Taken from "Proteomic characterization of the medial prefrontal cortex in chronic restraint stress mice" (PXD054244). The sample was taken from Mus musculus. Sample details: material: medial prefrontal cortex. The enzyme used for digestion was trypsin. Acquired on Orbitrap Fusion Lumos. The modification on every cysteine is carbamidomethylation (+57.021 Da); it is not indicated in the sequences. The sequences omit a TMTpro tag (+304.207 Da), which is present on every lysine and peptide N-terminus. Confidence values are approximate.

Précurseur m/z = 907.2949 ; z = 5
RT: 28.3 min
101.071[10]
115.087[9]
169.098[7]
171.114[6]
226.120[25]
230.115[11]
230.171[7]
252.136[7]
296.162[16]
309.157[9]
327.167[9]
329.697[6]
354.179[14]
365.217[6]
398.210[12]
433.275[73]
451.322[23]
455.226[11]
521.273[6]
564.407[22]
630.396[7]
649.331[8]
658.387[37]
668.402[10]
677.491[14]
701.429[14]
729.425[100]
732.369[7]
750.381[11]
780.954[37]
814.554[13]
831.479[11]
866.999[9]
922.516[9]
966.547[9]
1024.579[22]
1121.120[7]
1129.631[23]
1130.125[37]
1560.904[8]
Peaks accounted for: 451.322 (y1 +K), 564.407 (y2 +L), 677.491 (y3 +L), 814.554 (y4 +H), 668.402 (y8 2+), 1560.904 (y10 +PQ), 780.954 (y10 2+), 831.479 (y11 2+ +T), 866.999 (y12 2+ +A), 966.547 (y14 2+ +AQ), 1129.631 (y17 2+ +PTQ), 433.275 (b1 +Q), 658.387 (b3 +PQ), 729.425 (b4 +A), 1024.579 (b7 +PPT), 922.516 (y13-NH3 2+), 1121.120 (y17-NH3 2+), 630.396 (a3), 701.429 (a4), 169.098 (internal-AP), 171.114 (internal-GL), 226.120 (internal-PQ), 230.115 (internal-QT), 296.162 (internal-PPT), 309.157 (internal-TPQ-H2O), 327.167 (internal-TPQ), 354.179 (internal-PQQ), 455.226 (internal-TPQQ), 521.273 (internal-PPTPQ), 649.331 (internal-PPTPQQ), 101.071 (Q immonium), 1130.125 (y17 2+ isotope)
Best hit: QPQAPPTPQQTPATQTQGLPTQAQATPQHQQQHLLK
How sure: 0.90
Modifications: only the fixed ones; Monoisotopic mass: 4531.4181 Da; Intensity explained: 90%; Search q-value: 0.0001; From protein: AP2-associated protein kinase 1 (Aak1, Q3UHJ0); Residues: 435-470; Species: Mus musculus; Precursor neutral mass: 4531.438 Da